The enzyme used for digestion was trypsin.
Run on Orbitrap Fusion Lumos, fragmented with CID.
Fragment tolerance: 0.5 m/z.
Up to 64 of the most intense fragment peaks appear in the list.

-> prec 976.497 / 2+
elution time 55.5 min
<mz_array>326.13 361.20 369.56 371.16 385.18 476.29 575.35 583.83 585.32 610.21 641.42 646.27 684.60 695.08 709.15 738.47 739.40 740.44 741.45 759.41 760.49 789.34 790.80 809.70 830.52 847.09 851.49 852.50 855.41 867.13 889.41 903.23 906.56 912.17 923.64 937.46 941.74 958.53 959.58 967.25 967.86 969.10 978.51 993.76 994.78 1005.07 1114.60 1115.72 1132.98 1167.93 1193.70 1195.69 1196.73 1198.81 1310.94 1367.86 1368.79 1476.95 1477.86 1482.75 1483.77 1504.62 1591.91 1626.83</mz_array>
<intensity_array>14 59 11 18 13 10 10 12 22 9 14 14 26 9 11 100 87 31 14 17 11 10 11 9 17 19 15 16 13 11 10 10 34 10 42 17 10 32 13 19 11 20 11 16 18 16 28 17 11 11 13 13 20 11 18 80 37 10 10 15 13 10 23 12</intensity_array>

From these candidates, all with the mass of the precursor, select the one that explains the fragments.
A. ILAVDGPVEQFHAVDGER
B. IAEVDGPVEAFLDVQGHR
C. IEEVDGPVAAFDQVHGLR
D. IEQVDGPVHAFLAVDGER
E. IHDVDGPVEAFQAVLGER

IEQVDGPVHAFLAVDGER, choice D. b and y ions that find a matching peak: 8 for A, 5 for B, 6 for C, 21 for D and 6 for E.

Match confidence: 0.99
Identified fragments: y3 at 361.20, b3 at 371.16, y4 at 476.29, y5 at 575.35, b5 at 585.32, y6 at 646.27, y13(2+) at 684.60, y7 at 759.41, y16(2+) at 855.41, y8-NH3 or b17(2+) at 889.41, y8 at 906.56, b9-NH3 at 958.53, b9-NH3 M+1 at 959.58, y10 at 1114.60, y10 M+1 at 1115.72, b11 at 1193.70, y11-H2O at 1195.69, y13 at 1367.86, y13 M+1 at 1368.79, b14 at 1476.95, b14 M+1 at 1477.86, y14 at 1482.75, y14 M+1 at 1483.77, b15 at 1591.91